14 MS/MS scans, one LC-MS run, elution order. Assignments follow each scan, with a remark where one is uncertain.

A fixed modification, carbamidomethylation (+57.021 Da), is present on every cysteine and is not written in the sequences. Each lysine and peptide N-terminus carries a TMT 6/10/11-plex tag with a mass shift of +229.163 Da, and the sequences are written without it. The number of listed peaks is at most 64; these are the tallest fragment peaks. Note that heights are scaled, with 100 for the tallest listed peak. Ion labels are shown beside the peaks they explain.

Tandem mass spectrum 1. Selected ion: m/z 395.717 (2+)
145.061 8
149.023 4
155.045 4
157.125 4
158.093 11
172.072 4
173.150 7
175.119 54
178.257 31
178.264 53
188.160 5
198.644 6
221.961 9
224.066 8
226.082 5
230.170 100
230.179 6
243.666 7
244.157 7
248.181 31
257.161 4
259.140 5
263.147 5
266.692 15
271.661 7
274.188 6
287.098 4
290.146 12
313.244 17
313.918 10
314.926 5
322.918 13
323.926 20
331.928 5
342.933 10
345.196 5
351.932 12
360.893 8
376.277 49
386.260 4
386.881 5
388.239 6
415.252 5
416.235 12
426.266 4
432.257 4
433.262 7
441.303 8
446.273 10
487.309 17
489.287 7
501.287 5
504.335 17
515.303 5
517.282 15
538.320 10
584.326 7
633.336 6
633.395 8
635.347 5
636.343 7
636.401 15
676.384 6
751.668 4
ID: not identified
Observed mass: 789.419 Da

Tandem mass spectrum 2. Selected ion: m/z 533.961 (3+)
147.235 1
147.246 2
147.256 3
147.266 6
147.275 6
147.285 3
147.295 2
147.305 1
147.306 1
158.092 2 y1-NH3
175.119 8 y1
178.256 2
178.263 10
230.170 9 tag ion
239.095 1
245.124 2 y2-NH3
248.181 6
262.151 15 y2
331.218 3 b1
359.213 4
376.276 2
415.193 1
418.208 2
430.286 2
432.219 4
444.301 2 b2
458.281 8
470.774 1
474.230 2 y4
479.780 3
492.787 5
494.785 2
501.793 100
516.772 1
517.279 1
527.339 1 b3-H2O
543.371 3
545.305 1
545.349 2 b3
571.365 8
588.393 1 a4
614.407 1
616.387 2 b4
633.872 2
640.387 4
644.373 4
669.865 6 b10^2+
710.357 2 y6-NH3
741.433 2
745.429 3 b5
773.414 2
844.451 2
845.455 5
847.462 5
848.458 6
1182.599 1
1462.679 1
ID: TLTAEQPRPDSR
How sure: very high
Theoretical neutral mass: 1598.8579 Da
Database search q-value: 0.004
Observed mass: 1598.861 Da

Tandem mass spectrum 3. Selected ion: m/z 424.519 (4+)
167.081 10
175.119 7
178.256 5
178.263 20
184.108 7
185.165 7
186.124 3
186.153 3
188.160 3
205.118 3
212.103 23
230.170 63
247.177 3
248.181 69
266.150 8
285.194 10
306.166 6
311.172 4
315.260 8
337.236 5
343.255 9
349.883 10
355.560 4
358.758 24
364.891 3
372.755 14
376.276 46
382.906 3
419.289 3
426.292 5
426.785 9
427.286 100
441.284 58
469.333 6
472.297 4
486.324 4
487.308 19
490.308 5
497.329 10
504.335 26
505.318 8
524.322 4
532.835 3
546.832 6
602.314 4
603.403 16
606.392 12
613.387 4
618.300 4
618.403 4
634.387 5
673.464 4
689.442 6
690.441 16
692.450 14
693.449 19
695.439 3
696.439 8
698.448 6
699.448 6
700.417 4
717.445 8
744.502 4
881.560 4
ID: unassigned
Observed mass: 1694.047 Da

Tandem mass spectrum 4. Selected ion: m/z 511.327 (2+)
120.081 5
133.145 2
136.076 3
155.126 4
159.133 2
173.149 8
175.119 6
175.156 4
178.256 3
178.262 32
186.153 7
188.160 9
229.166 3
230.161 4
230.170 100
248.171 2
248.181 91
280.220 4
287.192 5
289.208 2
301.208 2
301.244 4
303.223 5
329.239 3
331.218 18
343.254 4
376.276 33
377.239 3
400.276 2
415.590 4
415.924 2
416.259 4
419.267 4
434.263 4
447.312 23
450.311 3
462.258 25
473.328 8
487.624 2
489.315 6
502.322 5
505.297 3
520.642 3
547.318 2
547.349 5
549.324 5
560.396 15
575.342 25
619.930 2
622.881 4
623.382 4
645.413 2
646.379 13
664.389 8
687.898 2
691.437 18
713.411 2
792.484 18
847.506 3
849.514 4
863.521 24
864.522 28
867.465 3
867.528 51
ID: no confident match
Observed mass: 1020.639 Da

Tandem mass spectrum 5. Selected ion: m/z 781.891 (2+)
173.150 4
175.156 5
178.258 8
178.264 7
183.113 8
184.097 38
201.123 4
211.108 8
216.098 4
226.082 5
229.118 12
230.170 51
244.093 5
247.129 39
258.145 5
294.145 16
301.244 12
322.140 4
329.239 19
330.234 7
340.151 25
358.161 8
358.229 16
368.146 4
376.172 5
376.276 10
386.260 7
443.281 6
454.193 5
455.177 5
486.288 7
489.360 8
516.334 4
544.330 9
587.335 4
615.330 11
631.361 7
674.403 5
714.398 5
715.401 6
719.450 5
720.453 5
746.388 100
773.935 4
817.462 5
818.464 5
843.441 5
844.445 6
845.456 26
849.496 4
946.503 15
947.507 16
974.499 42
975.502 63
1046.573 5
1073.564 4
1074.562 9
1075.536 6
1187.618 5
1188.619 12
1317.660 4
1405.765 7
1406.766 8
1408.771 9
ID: not identified
Observed mass: 1561.767 Da

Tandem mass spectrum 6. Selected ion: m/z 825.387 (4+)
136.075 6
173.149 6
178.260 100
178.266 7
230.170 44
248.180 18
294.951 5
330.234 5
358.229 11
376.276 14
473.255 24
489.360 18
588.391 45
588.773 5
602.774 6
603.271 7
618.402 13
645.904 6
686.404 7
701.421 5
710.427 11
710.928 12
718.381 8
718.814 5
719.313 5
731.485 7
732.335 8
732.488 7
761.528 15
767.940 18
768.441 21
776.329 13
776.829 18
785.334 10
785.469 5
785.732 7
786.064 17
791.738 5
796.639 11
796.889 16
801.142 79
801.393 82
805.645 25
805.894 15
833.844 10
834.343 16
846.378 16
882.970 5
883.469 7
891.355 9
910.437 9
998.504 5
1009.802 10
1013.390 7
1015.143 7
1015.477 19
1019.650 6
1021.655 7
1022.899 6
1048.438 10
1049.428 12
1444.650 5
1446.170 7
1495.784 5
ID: no peptide assigned
Observed mass: 3297.519 Da

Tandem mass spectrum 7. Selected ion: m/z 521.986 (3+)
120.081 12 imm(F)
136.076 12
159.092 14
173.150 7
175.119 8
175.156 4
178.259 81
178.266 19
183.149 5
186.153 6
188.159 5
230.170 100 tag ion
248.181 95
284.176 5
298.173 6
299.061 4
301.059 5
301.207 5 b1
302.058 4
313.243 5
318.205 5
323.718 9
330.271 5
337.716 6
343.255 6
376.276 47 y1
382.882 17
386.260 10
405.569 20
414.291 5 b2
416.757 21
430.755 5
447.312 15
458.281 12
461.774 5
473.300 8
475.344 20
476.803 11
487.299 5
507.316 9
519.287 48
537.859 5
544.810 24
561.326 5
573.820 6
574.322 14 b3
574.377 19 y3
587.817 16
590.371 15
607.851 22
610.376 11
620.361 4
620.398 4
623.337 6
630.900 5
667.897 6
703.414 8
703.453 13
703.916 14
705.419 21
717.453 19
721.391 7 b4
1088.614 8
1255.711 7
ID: AICFLRPTK
How sure: moderate
Observed mass: 1562.936 Da

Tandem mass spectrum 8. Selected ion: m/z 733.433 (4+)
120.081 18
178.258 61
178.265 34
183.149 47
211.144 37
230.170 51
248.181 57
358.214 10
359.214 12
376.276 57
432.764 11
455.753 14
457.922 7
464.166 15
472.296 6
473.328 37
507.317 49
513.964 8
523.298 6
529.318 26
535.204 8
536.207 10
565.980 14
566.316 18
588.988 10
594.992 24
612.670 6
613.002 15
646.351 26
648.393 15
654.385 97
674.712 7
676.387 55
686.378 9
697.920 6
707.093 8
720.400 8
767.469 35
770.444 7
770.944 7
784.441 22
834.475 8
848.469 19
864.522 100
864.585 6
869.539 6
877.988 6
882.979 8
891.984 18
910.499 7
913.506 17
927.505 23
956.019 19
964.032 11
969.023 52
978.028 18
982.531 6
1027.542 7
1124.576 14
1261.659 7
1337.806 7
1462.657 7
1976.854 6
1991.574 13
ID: none found
Observed mass: 2929.703 Da

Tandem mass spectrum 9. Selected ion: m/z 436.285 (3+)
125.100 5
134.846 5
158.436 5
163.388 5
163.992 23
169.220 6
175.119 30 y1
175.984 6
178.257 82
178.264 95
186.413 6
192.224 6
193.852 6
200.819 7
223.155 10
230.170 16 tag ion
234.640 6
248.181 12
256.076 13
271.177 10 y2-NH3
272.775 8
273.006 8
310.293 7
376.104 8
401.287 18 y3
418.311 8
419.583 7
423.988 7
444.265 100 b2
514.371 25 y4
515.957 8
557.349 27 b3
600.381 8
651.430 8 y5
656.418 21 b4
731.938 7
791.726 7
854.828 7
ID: VDIVHLLLR
How sure: high
Theoretical neutral mass: 1305.8335 Da
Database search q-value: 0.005
Observed mass: 1305.833 Da

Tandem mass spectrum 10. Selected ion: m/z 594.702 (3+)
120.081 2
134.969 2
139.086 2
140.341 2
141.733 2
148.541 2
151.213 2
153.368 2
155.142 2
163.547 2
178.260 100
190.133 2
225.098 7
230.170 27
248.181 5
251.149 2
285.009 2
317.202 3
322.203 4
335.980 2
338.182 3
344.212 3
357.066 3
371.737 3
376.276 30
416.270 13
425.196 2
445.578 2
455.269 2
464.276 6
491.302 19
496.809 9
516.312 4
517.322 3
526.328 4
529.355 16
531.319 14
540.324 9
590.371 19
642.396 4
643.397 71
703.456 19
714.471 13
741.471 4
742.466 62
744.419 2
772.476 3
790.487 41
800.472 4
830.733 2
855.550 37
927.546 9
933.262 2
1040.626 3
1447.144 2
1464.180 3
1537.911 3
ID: no confident match
Observed mass: 1781.084 Da

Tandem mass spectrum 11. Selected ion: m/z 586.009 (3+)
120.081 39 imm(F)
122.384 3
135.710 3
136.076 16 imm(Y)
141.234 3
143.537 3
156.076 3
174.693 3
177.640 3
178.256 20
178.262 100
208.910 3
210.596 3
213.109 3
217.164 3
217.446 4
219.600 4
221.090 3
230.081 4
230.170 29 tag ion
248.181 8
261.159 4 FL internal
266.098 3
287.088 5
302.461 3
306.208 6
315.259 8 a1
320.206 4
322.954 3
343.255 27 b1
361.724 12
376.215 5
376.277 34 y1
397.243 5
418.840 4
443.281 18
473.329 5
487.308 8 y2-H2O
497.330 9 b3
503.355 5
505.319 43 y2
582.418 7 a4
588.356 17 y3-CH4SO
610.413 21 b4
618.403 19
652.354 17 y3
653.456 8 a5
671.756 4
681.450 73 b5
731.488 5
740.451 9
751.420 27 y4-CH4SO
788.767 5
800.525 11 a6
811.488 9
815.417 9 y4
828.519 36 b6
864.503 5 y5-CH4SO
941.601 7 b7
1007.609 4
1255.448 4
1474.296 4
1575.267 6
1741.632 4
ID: LPGLAFLYM(ox)EK
How sure: very high
Theoretical neutral mass: 1755.0047 Da
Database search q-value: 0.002
Protein match: Prolargin (Prelp, G3HQC5)
Observed mass: 1755.005 Da

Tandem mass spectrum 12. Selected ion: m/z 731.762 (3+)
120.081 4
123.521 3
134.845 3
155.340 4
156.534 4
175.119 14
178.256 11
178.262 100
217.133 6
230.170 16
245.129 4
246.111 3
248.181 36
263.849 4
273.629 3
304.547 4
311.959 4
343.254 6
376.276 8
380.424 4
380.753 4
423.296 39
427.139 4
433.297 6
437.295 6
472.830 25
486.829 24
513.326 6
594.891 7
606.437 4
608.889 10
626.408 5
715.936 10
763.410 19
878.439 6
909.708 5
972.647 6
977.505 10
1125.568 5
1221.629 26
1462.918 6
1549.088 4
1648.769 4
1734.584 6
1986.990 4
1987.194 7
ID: not identified
Observed mass: 2192.264 Da

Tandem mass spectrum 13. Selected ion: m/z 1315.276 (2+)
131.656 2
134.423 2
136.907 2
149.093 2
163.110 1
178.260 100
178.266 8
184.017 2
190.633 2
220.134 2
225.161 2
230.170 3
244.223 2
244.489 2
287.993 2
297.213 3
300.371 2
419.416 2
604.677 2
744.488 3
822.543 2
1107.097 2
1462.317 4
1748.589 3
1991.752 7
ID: unassigned
Observed mass: 2628.537 Da

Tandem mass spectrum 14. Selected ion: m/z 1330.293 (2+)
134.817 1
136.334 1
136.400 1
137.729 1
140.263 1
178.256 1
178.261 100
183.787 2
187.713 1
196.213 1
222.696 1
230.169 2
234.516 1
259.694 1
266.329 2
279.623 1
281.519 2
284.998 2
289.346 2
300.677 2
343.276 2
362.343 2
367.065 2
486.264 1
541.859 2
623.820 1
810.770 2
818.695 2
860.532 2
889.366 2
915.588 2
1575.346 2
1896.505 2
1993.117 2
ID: unidentified
Observed mass: 2658.571 Da

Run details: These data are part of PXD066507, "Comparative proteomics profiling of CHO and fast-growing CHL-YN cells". Sample species: Cricetulus griseus. The digestion used trypsin. Peptides were fragmented with HCD and the spectra were recorded on Orbitrap Fusion Lumos.